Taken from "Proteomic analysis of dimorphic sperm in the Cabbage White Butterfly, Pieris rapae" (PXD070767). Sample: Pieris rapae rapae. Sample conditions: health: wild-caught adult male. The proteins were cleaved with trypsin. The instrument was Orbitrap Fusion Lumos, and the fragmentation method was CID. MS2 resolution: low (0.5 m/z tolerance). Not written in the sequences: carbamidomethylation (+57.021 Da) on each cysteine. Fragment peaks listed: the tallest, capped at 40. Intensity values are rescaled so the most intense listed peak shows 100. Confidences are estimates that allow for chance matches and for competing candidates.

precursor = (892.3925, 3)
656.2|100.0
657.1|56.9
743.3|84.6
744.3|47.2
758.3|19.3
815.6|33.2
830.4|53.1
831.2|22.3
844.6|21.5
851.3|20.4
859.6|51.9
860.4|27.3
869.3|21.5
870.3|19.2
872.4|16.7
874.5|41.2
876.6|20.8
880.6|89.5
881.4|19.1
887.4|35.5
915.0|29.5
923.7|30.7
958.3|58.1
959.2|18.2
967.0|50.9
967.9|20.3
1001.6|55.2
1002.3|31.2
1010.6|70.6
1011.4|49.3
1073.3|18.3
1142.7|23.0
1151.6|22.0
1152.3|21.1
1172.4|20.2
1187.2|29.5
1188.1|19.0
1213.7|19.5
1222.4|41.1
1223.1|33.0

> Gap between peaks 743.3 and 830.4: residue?
The spacing comes out at 87.1. That corresponds to serine (S), residue mass 87.0.

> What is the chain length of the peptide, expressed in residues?
Residue count: 27.

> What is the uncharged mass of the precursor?
2674.156 Da; that is (m/z − 1.00728) times 3.

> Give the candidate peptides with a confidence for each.
- NGEDAEEKEAVVEDDSAGSSPNAAAGR (99%)

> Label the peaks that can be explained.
{"656.2": "y7", "743.3": "y8", "830.4": "y9", "887.4": "y10", "958.3": "y11", "1073.3": "b10", "1172.4": "b11", "758.3": "b14++", "859.6": "b16++", "923.7": "b18++", "967.0": "b19++", "1010.6": "b20++", "1151.6": "b23++", "1187.2": "b24++", "1222.4": "b25++", "869.3": "y10-H2O", "1213.7": "b25-H2O++", "657.1": "y7 isotope", "744.3": "y8 isotope", "959.2": "y11 isotope"}

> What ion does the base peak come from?
The peak at m/z 656.2 is assigned to y7, which represents the last 7 residues (PNAAAGR), charge 1+.

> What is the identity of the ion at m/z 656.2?
The annotation at m/z 656.2 is y7, which stands for the last 7 residues (PNAAAGR), charge 1+.

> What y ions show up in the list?
y7, y8, y9, y10 and y11.

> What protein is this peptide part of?
Uncharacterized protein (A0A220K8J2), residues 138 to 164.